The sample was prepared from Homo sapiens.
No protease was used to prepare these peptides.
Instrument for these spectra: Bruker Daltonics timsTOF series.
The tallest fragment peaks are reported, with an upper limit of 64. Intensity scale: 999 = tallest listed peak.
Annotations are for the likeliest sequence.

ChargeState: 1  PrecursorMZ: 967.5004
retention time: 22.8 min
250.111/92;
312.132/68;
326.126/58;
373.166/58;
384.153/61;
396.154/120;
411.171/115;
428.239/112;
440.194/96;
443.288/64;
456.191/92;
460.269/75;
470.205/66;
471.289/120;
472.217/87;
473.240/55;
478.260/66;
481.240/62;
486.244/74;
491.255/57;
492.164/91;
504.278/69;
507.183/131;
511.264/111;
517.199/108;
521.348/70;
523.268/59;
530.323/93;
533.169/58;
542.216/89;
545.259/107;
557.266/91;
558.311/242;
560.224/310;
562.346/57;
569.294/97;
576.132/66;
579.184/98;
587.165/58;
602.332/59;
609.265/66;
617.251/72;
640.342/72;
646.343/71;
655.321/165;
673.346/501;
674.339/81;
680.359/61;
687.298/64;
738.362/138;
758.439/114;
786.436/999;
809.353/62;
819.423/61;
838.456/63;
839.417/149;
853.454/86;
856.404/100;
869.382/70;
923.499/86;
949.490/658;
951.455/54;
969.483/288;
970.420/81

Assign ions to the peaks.
738.362 -> y(7), 839.417 -> y(8), 471.289 -> b(5), 558.311 -> b(6), 673.346 -> b(7), 786.436 -> b(8), 655.321 -> b(7)-H2O, 443.288 -> a(5), 530.323 -> a(6), 758.439 -> a(8), 949.490 -> p-H2O, 373.166 -> int. GLSD, 674.339 -> b(7) isotope

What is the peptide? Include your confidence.
KTAGLSDLY (99%)

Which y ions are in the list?
y7 and y8.

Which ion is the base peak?
m/z 786.436 is assigned as b(8), that is, the first 8 residues (KTAGLSDL), charge 1+.